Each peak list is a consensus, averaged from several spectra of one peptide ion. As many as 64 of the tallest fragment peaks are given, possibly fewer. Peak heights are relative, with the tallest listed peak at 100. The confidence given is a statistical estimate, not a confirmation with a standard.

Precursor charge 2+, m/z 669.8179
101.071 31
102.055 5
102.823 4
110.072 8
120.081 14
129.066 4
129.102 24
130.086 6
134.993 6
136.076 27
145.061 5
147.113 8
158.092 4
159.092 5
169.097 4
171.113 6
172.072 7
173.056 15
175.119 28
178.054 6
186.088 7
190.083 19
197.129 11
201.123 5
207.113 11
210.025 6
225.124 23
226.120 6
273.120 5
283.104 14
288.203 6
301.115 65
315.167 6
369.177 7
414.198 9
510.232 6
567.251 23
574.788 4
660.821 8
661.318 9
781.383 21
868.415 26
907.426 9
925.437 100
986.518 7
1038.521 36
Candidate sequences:
1) DGQLGSLTGGYDR	very strong
Chemical formula: C55H87N17O22
Share of listed intensity explained: 67%
Cleavages seen: 8 of 12
Assignments: 101.071 imm(Q); 136.076 imm(Y); 145.061 a2; 158.092 y1-NH3; 171.113 int(LG); 173.056 b2; 175.119 y1; 186.088 int(GQ); 201.123 int(SL); 273.120 a3; 283.104 b3-H2O; 301.115 b3; 414.198 b4; 510.232 y4; 567.251 y5; 574.788 y11-H2O^2; 781.383 y7; 868.415 y8; 907.426 y9-H2O; 925.437 y9; 1038.521 y10

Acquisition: The specimen is from Escherichia coli. Frag. method: HCD.